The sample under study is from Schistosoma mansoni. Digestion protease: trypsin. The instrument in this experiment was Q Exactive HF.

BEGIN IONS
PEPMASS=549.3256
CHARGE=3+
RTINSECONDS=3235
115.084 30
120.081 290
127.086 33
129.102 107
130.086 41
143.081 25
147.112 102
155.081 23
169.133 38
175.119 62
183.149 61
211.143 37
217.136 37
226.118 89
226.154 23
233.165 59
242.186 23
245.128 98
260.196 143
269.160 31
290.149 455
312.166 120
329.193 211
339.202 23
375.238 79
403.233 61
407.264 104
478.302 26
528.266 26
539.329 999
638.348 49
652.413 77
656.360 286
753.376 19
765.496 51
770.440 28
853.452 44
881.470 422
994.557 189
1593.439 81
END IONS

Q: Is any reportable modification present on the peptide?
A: No, nothing to report.

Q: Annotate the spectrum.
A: 175.119 (y1 +R), 329.193 (y3 +PG), 539.329 (y5 +PI), 652.413 (y6 +I), 765.496 (y7 +L), 226.154 (b2 +KP), 656.360 (b6), 881.470 (b8 +PQ), 994.557 (b9 +L), 312.166 (y3-17), 638.348 (b6-18), 127.086 (PG-28 internal), 155.081 (PG internal), 183.149 (IP-28 internal), 211.143 (IP internal), 226.118 (PQ internal), 339.202 (PQL internal), 528.266 (PTTID internal)

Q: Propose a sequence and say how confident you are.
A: KPTTIDPQLIPIPGR (prob. 0.99)